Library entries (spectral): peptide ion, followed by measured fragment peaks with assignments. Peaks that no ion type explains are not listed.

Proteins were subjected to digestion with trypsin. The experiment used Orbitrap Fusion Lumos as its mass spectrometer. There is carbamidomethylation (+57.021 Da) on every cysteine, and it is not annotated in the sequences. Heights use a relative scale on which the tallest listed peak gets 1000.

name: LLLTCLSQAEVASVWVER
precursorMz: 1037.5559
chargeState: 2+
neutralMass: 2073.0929
peak_mz: [133.043, 159.091, 175.119, 197.128, 199.180, 201.122, 215.138, 216.097, 227.175, 246.126, 262.086, 274.121, 286.156, 287.134, 304.160, 310.212, 328.223, 340.259, 343.143, 357.158, 361.153, 375.170, 386.203, 403.230, 423.297, 441.310, 462.203, 488.255, 572.274, 583.328, 589.310, 601.337, 688.381, 696.417, 714.424, 775.410, 846.447, 945.514, 1056.544, 1074.555, 1145.590, 1255.626, 1273.646, 1342.663, 1360.681, 1473.770, 1633.789, 1734.837]
height: [71, 26, 204, 29, 276, 33, 82, 29, 362, 67, 126, 88, 25, 34, 71, 46, 40, 106, 28, 113, 38, 167, 23, 118, 44, 62, 24, 88, 33, 42, 304, 54, 101, 26, 34, 245, 381, 330, 21, 425, 604, 154, 332, 109, 1000, 308, 260, 132]
ion: ["imm(C(cam))", "imm(W)", "y1", "internal LT-H2O", "a2", "internal LS", "internal LT", "internal SQ", "b2", "internal CL-CO", "internal TC", "internal CL", "y2-H2O", "y2-NH3", "y2", "internal LLT-H2O", "internal LLT", "b3", "internal CLS-H2O", "internal LTC-H2O", "internal CLS", "internal LTC", "y3-NH3", "y3", "b4-H2O", "b4", "internal TCLS", "internal LLTC", "y4-NH3", "b5-H2O", "y4", "b5", "y5", "b6-H2O", "b6", "y6", "y7", "y8", "y9-H2O", "y9", "y10", "y11-H2O", "y11", "y12-H2O", "y12", "y13", "y14", "y15"]
Confidence in the match: 99%

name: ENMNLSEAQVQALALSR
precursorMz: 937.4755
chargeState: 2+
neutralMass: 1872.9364
peak_mz: [102.054, 104.053, 175.119, 200.102, 200.139, 218.095, 226.082, 228.134, 244.092, 245.124, 246.090, 262.151, 299.171, 357.122, 358.109, 359.174, 360.132, 375.132, 375.234, 446.271, 471.163, 472.148, 473.219, 489.175, 559.355, 574.263, 584.249, 602.259, 630.392, 672.271, 741.422, 758.450, 857.520, 968.556, 985.578, 1039.588, 1056.613, 1167.647, 1168.632, 1185.655, 1254.677, 1255.661, 1272.687, 1385.770, 1499.814]
height: [21, 58, 95, 21, 46, 28, 125, 53, 208, 19, 141, 102, 21, 77, 19, 24, 31, 55, 110, 208, 79, 67, 21, 33, 106, 21, 123, 65, 179, 22, 39, 309, 300, 38, 314, 25, 551, 39, 25, 382, 41, 39, 1000, 225, 177]
ion: ["a1", "imm(M)", "y1", "internal AQ", "internal NL-CO", "internal NM-CO", "b2-H2O", "internal NL", "b2", "y2-NH3", "internal NM", "y2", "internal AQV", "b3-H2O", "b3-NH3", "internal MNL", "internal NMN", "b3", "y3", "y4", "b4-H2O", "b4-NH3", "internal NMNL", "b4", "y5", "a5", "b5-H2O", "b5", "y6", "b6-NH3", "y7-NH3", "y7", "y8", "y9-NH3", "y9", "y10-NH3", "y10", "y11-H2O", "y11-NH3", "y11", "y12-H2O", "y12-NH3", "y12", "y13", "y14"]
Confidence in the match: 99%

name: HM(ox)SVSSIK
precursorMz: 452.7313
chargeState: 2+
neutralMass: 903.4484
peak_mz: [110.071, 129.102, 130.086, 147.112, 221.103, 260.198, 285.100, 334.143, 347.229, 372.132, 434.259, 471.198, 533.326, 540.223, 581.267, 620.360, 627.251, 645.260, 703.396, 767.397]
height: [1000, 358, 449, 613, 332, 116, 274, 54, 64, 69, 100, 144, 44, 128, 161, 441, 332, 247, 569, 173]
ion: ["imm(H)", "y1-H2O", "y1-NH3", "y1", "b2-CH4SO", "y2", "b2", "internal M(ox)SV", "y3", "b3", "y4", "b4", "y5", "b5-H2O", "b6-CH4SO", "y6", "b6-H2O", "b6", "y7-CH4SO", "y7"]
Confidence in the match: 99%